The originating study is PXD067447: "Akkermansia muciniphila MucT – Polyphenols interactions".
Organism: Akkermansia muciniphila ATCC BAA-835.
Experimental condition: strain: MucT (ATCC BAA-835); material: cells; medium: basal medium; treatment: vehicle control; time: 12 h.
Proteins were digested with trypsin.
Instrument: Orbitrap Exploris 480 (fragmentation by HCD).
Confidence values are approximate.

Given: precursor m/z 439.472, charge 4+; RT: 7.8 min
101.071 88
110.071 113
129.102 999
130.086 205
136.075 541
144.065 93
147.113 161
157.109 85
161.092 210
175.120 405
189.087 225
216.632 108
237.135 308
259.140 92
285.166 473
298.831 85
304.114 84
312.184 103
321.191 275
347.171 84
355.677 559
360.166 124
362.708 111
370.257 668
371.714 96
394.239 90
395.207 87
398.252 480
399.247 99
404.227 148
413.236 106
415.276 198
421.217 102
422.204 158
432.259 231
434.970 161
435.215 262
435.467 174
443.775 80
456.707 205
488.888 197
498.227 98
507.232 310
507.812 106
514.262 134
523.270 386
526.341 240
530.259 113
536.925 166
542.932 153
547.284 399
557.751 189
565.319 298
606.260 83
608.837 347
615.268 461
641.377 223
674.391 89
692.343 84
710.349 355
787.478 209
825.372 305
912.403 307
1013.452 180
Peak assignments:
m/z 147.11: y1+
m/z 432.26: y3+
m/z 216.63: y3++
m/z 547.28: y4+
m/z 710.35: y5+
m/z 355.68: y5++
m/z 825.37: y6+
m/z 912.40: y7+
m/z 456.71: y7++
m/z 1013.45: y8+
m/z 507.23: y8++
m/z 557.75: y9++
m/z 615.27: y10++
m/z 285.17: b2+
m/z 398.25: b3+
m/z 526.34: b4+
m/z 641.38: b5+
m/z 321.19: b5++
m/z 371.71: b6++
m/z 523.27: b9++
m/z 536.93: b13+++
m/z 129.10: y1-H2O+
m/z 130.09: y1-NH3+
m/z 530.26: y4-NH3+
m/z 692.34: y5-H2O+
m/z 498.23: y8-H2O++
m/z 606.26: y10-H2O++
m/z 312.18: b5-H2O++
m/z 362.71: b6-H2O++
m/z 413.24: b7-H2O++
m/z 514.26: b9-H2O++
m/z 370.26: a3+
m/z 434.97: p-H2O++++
m/z 435.22: p-NH3++++
m/z 161.09: int. TS-CO
m/z 189.09: int. TS
m/z 304.11: int. TSD
m/z 101.07: imm(Q)
m/z 136.08: imm(Y)
m/z 435.47: p-NH3++++ M+1
Leading candidate: RQIKDTTSDYDREK
Confidence: confident
Modifications: none
Elemental formula: C72H119N23O28
Theoretical neutral mass: 1753.8595 Da
Bond coverage: 11 of 13
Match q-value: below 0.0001
Species: Akkermansia muciniphila